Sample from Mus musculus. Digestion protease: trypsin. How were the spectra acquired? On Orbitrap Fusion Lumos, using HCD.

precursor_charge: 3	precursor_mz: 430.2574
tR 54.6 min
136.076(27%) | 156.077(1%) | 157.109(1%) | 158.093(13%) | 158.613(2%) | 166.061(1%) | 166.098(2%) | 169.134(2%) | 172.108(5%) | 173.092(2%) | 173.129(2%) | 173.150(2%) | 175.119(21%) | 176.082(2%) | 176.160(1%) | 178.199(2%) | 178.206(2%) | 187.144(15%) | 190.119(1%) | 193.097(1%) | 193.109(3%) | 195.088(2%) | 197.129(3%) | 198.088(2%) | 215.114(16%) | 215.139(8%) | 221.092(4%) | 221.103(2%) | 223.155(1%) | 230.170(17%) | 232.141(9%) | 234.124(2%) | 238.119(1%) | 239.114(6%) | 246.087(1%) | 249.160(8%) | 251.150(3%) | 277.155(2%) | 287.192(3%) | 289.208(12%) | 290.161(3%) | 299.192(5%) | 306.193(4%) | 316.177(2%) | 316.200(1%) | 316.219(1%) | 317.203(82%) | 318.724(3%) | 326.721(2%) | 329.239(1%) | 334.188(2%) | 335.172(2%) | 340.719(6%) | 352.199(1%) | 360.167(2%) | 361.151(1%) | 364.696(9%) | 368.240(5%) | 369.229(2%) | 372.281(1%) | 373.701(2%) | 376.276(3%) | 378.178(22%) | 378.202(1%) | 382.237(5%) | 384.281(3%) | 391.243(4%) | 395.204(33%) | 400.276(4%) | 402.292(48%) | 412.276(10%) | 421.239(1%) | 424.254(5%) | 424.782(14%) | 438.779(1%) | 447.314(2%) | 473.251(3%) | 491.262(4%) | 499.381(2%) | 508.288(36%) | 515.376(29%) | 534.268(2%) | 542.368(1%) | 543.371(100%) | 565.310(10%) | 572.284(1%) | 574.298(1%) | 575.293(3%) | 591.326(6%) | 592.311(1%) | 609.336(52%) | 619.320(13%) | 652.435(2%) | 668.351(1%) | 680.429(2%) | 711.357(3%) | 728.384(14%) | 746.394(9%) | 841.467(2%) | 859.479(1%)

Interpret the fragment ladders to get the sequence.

With m/z 430.2574 and charge 3+, the precursor has a neutral mass of 1287.750 Da.

y series, read from the C-terminus, starting from water plus a proton (19.018):
y1 175.119: +156.101 = R
y2 232.141: +57.022 = G
y3 395.204: +163.063 = Y
y4 508.288: +113.084 = L/I
y5 609.336: +101.048 = T
y6 746.394: +137.058 = H
y7 859.479: +113.085 = L/I
The last y ion falls 429.28 short of MH+, which corresponds to maybe L/I + S, or T + V, after taking off the terminal +229.16; order not shown

b ions: N-terminus first, starting mass one proton (1.007):
b1 317.203: +316.196 = S with the terminal +229.16
b3 543.371: +226.168 = a gap consistent with L/I + L/I
b4 680.429: +137.058 = H

Between the cleavages of b 317.203 and y 859.479, by the precursor mass: 113.08 = L/I

We match the spectrum to [TMT6plex]-SLLHTLYGR, calculated mass 1287.750 Da. The mass differences alone cannot distinguish L from I.

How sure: near certain
Labelled peaks:
mz,ion
136.076,imm(Y)
157.109,y(1)-H2O
158.093,y(1)-NH3
175.119,y(1)
187.144,internal TL-CO
193.097,internal YG-CO
197.129,internal TL-H2O
215.114,y(2)-NH3
215.139,internal TL
221.092,internal YG
221.103,internal HT-H2O
223.155,internal LH-CO
230.170,tag ion
232.141,y(2)
239.114,internal HT
249.160,internal LY-CO
251.150,internal LH
277.155,internal LY
289.208,a(1)
317.203,b(1)
334.188,internal LHT-H2O
340.719,b(4)++
352.199,internal LHT
364.696,y(6)-H2O++
373.701,y(6)++
378.178,y(3)-NH3
378.202,internal TLY
382.237,b(5)-H2O++
391.243,b(5)++
395.204,y(3)
402.292,a(2)
412.276,b(2)-H2O
421.239,y(7)-H2O++
424.254,precursor-H2O+++
438.779,b(6)-H2O++
491.262,y(4)-NH3
508.288,y(4)
515.376,a(3)
543.371,b(3)
591.326,y(5)-H2O
592.311,y(5)-NH3
609.336,y(5)
652.435,a(4)
680.429,b(4)
728.384,y(6)-H2O
746.394,y(6)
841.467,y(7)-H2O
859.479,y(7)